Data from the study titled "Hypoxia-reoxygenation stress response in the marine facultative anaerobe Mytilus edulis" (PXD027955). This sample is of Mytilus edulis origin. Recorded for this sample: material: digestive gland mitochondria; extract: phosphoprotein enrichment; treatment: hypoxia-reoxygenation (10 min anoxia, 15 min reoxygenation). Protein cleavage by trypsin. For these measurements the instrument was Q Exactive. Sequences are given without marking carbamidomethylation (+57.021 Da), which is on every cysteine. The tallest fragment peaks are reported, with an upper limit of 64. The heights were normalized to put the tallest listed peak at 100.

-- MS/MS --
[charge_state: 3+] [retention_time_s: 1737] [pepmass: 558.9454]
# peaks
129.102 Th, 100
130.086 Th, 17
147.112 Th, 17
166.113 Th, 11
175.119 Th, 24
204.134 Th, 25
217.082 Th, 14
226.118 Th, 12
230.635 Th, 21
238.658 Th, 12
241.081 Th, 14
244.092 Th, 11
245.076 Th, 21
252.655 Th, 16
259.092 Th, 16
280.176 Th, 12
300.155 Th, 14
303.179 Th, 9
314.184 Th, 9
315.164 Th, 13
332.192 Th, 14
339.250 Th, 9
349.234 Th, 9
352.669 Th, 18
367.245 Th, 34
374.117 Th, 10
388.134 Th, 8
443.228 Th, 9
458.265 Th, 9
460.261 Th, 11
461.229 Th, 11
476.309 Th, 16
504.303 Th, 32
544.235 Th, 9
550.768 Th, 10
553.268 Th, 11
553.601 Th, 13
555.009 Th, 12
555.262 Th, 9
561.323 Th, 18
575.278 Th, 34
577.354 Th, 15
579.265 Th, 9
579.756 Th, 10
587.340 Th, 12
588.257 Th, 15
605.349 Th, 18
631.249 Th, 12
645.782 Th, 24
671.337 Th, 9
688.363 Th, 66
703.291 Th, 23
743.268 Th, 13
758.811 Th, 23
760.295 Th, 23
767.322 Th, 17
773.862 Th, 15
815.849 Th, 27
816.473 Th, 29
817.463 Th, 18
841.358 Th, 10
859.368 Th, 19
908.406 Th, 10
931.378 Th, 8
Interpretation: KDEEEEVKLNEQGK 0.99
Modifications: none
Elemental formula: C69H115N19O29
Mass error: +2.1 ppm
Explained intensity: 44%
Bonds covered: 10 of 13
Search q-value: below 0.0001
Order taken from the database: D2-E5
Labelled peaks: 129.10 is y_1-H2O | 688.36 is y_6 | 575.28 is y_5 | 204.13 is y_2 | 760.30 is b_6 | 859.37 is b_7 | 130.09 is y_1-NH3 | 147.11 is y_1 | 773.86 is y_13²⁺ | 332.19 is y_3 | 743.27 is b_6-NH3 | 315.16 is y_3-NH3 | 553.60 is parent-NH3³⁺+i | 226.12 is b_2-H2O | 631.25 is b_5 | 461.23 is y_4 | 553.27 is parent-NH3³⁺ | 841.36 is b_7-H2O | 550.77 is b_9²⁺ | 374.12 is int. DEE | 443.23 is y_4-H2O | 458.27 is y_8²⁺ | 671.34 is y_6-NH3 | 314.18 is y_3-H2O | 388.13 is int. EEE
Probable second peptide in the scan: RPIHTPQDDQVEDEDERR (4+), giving 175.12 is y_1 | 367.25 is b_3 | 460.26 is y_3 | 504.30 is b_4 | 605.35 is b_5